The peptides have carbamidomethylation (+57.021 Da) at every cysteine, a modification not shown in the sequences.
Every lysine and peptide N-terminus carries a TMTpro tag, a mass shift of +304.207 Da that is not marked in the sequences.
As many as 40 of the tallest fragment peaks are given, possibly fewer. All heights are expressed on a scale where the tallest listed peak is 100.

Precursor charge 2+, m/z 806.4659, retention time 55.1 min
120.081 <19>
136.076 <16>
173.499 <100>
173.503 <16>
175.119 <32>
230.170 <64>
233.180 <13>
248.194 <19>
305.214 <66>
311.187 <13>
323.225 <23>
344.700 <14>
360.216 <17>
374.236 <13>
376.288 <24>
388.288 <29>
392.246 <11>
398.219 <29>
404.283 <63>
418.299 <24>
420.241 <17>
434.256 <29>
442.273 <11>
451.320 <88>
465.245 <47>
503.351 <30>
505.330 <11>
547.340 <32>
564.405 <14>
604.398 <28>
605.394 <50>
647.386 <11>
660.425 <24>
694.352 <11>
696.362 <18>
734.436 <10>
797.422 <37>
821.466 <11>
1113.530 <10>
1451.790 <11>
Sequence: EILMSEPGK
Estimated probability: 99%
Formula: C59[13C]14H124N12[15N]4O21S; Calculated mass: 1610.9199 Da; Bond coverage: 7 of 8; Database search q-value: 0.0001; Precursor neutral mass: 1610.917 Da; Order not fixed by the main ion series: P7-G8
Peak assignments:
120.081 <19> <?>
136.076 <16> <?>
173.499 <100> <?>
173.503 <16> <?>
175.119 <32> <?>
230.170 <64> <?>
233.180 <13> <?>
248.194 <19> <?>
305.214 <66> <tag ion>
311.187 <13> <?>
323.225 <23> <?>
344.700 <14> <?>
360.216 <17> <?>
374.236 <13> <?>
376.288 <24> <?>
388.288 <29> <?>
392.246 <11> <?>
398.219 <29> <?>
404.283 <63> <?>
418.299 <24> <?>
420.241 <17> <?>
434.256 <29> <b_1>
442.273 <11> <?>
451.320 <88> <y_1>
465.245 <47> <?>
503.351 <30> <?>
505.330 <11> <?>
547.340 <32> <b_2>
564.405 <14> <?>
604.398 <28> <?>
605.394 <50> <y_3>
647.386 <11> <?>
660.425 <24> <b_3>
694.352 <11> <?>
696.362 <18> <?>
734.436 <10> <y_4>
797.422 <37> <?>
821.466 <11> <y_5>
1113.530 <10> <?>
1451.790 <11> <?>

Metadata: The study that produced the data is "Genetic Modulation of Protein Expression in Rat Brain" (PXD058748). Origin (species): Rattus norvegicus. Conditions of this sample: material: whole brain. Digestion was done with trypsin. Instrument: Orbitrap Fusion; fragmentation: HCD.